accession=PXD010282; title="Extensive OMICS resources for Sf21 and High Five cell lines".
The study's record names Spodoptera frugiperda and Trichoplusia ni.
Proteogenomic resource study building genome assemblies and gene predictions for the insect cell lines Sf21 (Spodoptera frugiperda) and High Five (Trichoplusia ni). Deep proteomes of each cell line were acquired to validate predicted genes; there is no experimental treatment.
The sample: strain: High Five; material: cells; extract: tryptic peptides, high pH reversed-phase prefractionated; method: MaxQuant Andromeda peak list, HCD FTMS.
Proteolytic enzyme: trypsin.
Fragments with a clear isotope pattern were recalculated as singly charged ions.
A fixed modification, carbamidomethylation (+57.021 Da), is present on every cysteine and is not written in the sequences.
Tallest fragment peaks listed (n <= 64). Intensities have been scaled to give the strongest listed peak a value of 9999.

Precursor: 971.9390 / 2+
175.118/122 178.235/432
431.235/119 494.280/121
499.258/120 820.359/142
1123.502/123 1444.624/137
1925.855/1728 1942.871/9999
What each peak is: y1 (175.118), y3 (431.235), y6 (820.359), y12 (1444.624), b4 (499.258), b10 (1123.502), prec (1942.871)
Putative peptide: RVNEFGFSGEMEEQQR
Estimated confidence: 0.90
Modifications: none; Error: -0.2 ppm; Backbone bonds with an ion: 4 of 15; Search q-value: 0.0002; Source protein: Cleft lip and palate transmembrane protein 1 homolog (LOC113497768, A0A7E5VY64); Protein positions: 594-609; Species: Trichoplusia ni